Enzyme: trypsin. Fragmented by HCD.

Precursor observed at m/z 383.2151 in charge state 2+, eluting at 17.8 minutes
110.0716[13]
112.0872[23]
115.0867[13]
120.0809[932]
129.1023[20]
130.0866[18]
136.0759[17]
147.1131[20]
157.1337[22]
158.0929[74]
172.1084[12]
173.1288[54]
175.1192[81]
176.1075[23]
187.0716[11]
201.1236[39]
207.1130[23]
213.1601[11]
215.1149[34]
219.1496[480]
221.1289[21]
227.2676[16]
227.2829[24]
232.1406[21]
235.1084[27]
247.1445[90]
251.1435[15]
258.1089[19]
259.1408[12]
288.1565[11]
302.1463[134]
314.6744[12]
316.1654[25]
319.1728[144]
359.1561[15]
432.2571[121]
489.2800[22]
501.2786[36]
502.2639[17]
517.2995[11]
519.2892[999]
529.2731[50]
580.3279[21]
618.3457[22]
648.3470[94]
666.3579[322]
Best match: FVSSLGR
Posterior probability: 65%
Alternative assignments: VFSSLGR, 20%; anything else, 15%
Measured neutral mass: 764.416 Da
Explained peaks (best match):
112.0872	immonium R-17
120.0809	immonium F
158.0929	y1-17
173.1288	internal-SL-28
175.1192	y1
201.1236	internal-SL
215.1149	y2-17
219.1496	a2
232.1406	y2
247.1445	b2
251.1435	y5-18^2
288.1565	internal-SSL
316.1654	b3-18
432.2571	y4
501.2786	y5-18
502.2639	y5-17
519.2892	y5